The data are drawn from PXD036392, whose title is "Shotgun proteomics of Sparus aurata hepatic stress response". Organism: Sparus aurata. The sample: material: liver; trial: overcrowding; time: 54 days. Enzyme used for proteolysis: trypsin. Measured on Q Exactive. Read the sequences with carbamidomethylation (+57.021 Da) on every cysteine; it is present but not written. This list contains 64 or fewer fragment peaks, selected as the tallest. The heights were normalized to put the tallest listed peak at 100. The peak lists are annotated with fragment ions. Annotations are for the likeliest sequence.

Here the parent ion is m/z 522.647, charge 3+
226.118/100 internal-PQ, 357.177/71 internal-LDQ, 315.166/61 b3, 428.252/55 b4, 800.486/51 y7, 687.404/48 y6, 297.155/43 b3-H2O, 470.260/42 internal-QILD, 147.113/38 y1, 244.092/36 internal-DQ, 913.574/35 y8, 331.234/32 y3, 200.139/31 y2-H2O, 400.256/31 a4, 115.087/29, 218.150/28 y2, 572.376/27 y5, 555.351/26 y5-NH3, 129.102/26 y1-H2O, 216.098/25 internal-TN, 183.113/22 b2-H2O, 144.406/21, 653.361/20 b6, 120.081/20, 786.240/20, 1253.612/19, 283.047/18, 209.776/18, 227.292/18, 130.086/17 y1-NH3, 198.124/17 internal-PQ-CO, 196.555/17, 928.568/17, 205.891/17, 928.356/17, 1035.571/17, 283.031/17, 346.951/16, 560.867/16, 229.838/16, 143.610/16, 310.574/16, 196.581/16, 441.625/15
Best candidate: VTNIPQILDQLLAK
Estimated confidence: secure
Alternatives: none
Chemical formula: C71H124N18O21; Theoretical neutral mass: 1564.9188 Da; Matched intensity: 70%; Backbone bonds with an ion: 9 of 13; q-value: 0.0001; Protein match: PYD and CARD domain containing (LOC115567534, A0A671Y652); Protein positions: 128-141; Organism: Sparus aurata